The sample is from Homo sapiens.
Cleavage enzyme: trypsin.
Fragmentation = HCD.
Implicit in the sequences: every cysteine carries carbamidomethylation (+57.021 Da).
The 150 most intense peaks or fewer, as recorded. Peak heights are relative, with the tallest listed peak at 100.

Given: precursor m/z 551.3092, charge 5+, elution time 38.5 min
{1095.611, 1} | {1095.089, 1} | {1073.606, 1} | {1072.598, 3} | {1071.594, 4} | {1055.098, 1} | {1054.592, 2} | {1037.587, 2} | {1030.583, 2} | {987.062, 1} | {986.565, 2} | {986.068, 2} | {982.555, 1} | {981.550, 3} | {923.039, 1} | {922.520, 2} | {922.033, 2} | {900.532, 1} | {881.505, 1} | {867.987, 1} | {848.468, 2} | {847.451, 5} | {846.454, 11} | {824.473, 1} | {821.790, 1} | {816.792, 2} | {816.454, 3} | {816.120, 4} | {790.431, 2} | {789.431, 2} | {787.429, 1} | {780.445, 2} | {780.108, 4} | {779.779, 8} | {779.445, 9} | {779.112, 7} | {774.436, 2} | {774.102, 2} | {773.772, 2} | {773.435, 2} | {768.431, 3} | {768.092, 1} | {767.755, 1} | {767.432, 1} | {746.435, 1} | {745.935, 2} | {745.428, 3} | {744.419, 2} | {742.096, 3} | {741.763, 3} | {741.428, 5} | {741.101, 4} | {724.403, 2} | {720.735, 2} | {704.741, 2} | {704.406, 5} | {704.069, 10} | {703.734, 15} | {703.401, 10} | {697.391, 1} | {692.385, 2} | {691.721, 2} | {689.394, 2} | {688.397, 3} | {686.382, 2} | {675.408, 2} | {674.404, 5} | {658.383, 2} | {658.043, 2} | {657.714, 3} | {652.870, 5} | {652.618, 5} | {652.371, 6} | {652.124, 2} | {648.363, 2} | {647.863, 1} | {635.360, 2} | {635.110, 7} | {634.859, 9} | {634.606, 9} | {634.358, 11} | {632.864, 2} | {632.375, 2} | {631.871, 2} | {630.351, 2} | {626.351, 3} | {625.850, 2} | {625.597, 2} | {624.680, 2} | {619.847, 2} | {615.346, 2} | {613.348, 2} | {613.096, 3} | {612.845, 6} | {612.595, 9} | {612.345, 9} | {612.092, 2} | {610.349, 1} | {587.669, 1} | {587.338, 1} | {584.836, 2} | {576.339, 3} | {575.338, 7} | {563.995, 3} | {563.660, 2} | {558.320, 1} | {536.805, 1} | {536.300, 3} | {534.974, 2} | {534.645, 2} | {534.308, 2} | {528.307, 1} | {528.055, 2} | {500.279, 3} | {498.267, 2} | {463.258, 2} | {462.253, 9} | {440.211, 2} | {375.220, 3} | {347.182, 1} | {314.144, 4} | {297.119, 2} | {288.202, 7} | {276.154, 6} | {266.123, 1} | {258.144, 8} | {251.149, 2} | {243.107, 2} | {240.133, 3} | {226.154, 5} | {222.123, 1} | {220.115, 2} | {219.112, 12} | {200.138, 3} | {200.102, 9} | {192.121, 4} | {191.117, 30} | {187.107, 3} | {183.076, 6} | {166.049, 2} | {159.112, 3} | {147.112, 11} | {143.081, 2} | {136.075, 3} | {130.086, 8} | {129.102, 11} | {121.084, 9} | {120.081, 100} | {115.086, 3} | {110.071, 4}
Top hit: FAAQNLHQNLIRKFPKGDVISVEK
Estimated confidence: 99%
Lower-ranked matches: none in contention
Theoretical neutral mass: 2751.5184 Da | From protein: Integrin-linked kinase-associated serine/threonine phosphatase 2C (ILKAP, Q9H0C8) | Location: 162-185 | Taxon: Homo sapiens | Precursor neutral mass: 2751.510 Da
Peak assignments: 110.071 = immonium H; 115.086 = int. AA-CO; 120.081 = immonium F; 121.084 = immonium F M+1; 129.102 = y1-H2O; 130.086 = y1-NH3; 143.081 = int. AA; 147.112 = y1; 159.112 = int. SV-CO; 187.107 = int. SV; 191.117 = a2; 192.121 = a2 M+1; 200.102 = int. AQ; 219.112 = b2; 220.115 = b2 M+1; 226.154 = int. PK; 243.107 = int. QN; 251.149 = int. LH; 258.144 = y2-H2O; 266.123 = int. HQ; 276.154 = y2; 314.144 = int. AQN; 375.220 = y3; 462.253 = y4; 463.258 = y4 M+1; 536.300 = y10++; 536.805 = y10++ M+1; 575.338 = y5; 576.339 = y5 M+1; 610.349 = int. PKGDVI; 657.714 = y17+++; 658.043 = y17+++ M+1; 658.383 = y17+++ M+2; 674.404 = y6; 675.408 = y6 M+1; 703.401 = y18+++; 703.734 = y18+++ M+1; 704.069 = y18+++ M+2; 704.406 = y18+++ M+3; 741.101 = y19+++; 779.112 = y20+++; 779.445 = y20+++ M+1; 779.779 = y20+++ M+2; 780.108 = y20+++ M+3; 789.431 = y7; 821.790 = y21+++; 846.454 = y8; 847.451 = y8 M+1; 922.033 = y16++; 986.068 = y17++; 986.565 = y17++ M+1; 987.062 = y17++ M+2; 1054.592 = y18++; 1055.098 = y18++ M+1; 1071.594 = y10; 1072.598 = y10 M+1; 1073.606 = y10 M+2